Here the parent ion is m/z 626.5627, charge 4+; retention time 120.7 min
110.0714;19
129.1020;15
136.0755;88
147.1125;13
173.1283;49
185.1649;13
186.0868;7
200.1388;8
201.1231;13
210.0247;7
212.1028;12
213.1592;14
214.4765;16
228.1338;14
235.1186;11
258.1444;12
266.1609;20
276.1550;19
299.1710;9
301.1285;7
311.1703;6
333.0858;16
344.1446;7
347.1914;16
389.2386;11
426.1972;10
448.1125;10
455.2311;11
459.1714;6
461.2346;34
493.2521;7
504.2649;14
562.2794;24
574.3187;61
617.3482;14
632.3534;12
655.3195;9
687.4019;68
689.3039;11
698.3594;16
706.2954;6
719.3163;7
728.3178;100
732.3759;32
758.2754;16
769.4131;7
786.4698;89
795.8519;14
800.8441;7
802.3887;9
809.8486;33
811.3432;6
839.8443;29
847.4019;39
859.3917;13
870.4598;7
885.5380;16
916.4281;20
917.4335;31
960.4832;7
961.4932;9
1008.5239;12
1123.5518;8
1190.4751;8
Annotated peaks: 147.1125 [y1 +K], 276.1550 [y2 +E], 347.1914 [y3 +A], 461.2346 [y4 +N], 574.3187 [y5 +I], 687.4019 [y6 +I], 786.4698 [y7 +V], 885.5380 [y8 +V], 266.1609 [b2 +HK], 698.3594 [b6], 455.2311 [b8^2 +PN], 1008.5239 [b9 +V], 1123.5518 [b10 +D], 562.2794 [b10^2], 728.3178 [b13^2 +C[Carbamidomethyl]GD], 809.8486 [b14^2 +Y], 859.3917 [b15^2 +V], 129.1020 [y1-H2O], 258.1444 [y2-H2O], 719.3163 [b13-H2O^2], 800.8441 [b14-H2O^2], 185.1649 [internal-VI-CO], 186.0868 [internal-NA], 200.1388 [internal-IN-CO], 212.1028 [internal-PN], 213.1592 [internal-VI], 228.1338 [internal-IN], 299.1710 [internal-INA], 311.1703 [internal-PNV], 333.0858 [internal-DC[Carbamidomethyl]G], 426.1972 [internal-PNVD], 448.1125 [internal-DC[Carbamidomethyl]GD], 110.0714 [H immonium], 136.0755 [Y immonium]
Plausible peptides: {"HKPSFTPNVDC[Carbamidomethyl]GDYVVIINAEK": "99%"}
Modifications: carbamidomethylation on C11; Theoretical neutral mass: 2502.2213 Da; Precursor mass error: +0.2 ppm; Share of listed intensity explained: 65%; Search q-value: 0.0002; Precursor neutral mass: 2502.222 Da

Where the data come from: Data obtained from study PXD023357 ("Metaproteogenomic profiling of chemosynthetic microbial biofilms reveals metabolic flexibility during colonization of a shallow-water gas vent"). Conditions of this sample: organism: microbial mat metagenome (Epsilon- and Gammaproteobacteria); material: filamentous microbial biofilm; setting: shallow-water marine gas vent, about 3 m depth; extract: total protein, Laemmli buffer and urea, in-gel trypsin digest; method: label-free nanoLC-MS/MS, C18, Q Exactive HF, data-dependent acquisition. The proteins were cleaved with trypsin.